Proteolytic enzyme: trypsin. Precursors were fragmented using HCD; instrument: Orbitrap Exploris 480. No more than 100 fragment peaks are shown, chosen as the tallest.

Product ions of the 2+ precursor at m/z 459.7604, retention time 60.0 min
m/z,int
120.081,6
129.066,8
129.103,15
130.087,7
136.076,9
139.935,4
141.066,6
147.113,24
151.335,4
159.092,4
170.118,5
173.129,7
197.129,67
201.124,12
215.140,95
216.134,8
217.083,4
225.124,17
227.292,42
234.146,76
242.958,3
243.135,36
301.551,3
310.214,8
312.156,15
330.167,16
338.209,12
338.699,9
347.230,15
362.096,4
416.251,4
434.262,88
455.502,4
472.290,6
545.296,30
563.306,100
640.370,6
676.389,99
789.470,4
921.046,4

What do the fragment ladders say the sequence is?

From precursor m/z 459.7604 and charge 2+, the neutral mass comes to 917.506 Da.

The y series is read from the C-terminus and starts from water plus a proton (19.018):
y1 147.113: +128.095 = K
y2 234.146: +87.033 = S
y3 347.230: +113.084 = L/I
y4 434.262: +87.032 = S
y5 563.306: +129.044 = E
y6 676.389: +113.083 = L/I
y7 789.470: +113.081 = L/I
Last y ion to whole peptide (MH+): 129.04 = E

The assignment is ELLESLSK, and calculation gives its mass as 917.507 Da. Note that the steps do not separate L from I.

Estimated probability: 99%
Explained peaks:
y1-H2O+: 129.10
y1-NH3+: 130.09
y1+: 147.11
internal SL-CO: 173.13
internal SL: 201.12
a2+: 215.14
y2-H2O+: 216.13
internal ES: 217.08
b2-H2O+: 225.12
y2+: 234.15
b2+: 243.14
internal LES-H2O: 312.16
internal LES: 330.17
b3-H2O+: 338.21
y6++: 338.70
y3+: 347.23
y4-H2O+: 416.25
y4+: 434.26
y5-H2O+: 545.30
y5+: 563.31
y6+: 676.39
y7+: 789.47